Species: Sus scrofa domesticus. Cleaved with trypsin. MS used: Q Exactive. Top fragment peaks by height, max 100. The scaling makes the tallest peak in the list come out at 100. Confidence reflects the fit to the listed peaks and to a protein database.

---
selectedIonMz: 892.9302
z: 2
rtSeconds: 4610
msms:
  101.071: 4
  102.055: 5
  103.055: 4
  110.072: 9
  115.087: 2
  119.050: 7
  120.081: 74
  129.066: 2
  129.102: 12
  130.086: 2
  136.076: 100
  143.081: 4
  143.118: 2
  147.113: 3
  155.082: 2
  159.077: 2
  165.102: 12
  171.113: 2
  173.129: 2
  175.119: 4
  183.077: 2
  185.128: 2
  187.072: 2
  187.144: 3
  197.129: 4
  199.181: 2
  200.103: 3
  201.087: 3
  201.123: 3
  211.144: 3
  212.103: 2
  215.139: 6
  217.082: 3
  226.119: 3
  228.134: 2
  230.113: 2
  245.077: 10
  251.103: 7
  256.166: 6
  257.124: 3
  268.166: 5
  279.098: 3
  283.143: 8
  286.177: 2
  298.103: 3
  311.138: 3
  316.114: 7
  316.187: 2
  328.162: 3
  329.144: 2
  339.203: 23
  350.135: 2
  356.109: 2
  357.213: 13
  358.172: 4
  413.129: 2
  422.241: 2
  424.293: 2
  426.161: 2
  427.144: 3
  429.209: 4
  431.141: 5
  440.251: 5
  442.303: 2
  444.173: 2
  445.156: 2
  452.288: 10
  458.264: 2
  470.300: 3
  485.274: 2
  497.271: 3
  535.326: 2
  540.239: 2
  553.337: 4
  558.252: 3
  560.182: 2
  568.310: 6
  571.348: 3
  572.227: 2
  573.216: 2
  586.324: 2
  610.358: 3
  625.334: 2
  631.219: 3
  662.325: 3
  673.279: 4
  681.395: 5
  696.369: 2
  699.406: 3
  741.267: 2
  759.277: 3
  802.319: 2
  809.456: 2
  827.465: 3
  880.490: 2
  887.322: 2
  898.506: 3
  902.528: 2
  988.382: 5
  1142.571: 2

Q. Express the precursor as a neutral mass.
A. The neutral mass is 1783.846 Da, from (m/z − 1.00728) × 2.

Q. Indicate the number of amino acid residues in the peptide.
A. It has 17 residues.

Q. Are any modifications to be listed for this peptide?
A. Nope.

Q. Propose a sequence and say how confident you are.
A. AALTITGAQAKDEADYF (confidence 0.90)

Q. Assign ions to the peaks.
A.
101.071,Q immonium
102.055,E immonium
115.087,a2
120.081,F immonium
129.066,GA internal
136.076,Y immonium
143.081,b2
159.077,TG internal
183.077,EA-H2O internal
185.128,AL internal
187.072,AD internal
187.144,LT-CO internal
197.129,LT-H2O internal
200.103,AQ internal
201.087,EA internal
212.103,TGA-H2O internal
215.139,LT internal
217.082,DE-CO internal
230.113,TGA internal
245.077,DE internal
251.103,DY-CO internal
256.166,b3
257.124,GAQ internal
268.166,ALT-H2O internal
279.098,DY internal
286.177,ALT internal
298.103,DEA-H2O internal
311.138,y2-H2O
316.114,DEA internal
316.187,TIT internal
328.162,GAQA internal
329.144,y2
339.203,b4-H2O
350.135,ADY internal
357.213,b4
358.172,TGAQ internal
426.161,y3-H2O
431.141,DEAD internal
442.303,a5
444.173,y3
452.288,b5-H2O
470.300,b5
553.337,b6-H2O
571.348,b6
610.358,b7-H2O
681.395,b8-H2O
699.406,b8
741.267,y6-H2O
759.277,y6
809.456,b9-H2O
827.465,b9
880.490,b10-H2O
898.506,b10

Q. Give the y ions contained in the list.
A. y2, y3 and y6.

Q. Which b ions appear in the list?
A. b2, b3, b4, b5, b6, b8, b9 and b10.

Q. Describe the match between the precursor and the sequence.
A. Theoretical m/z 892.9387; mass error -9.5 ppm.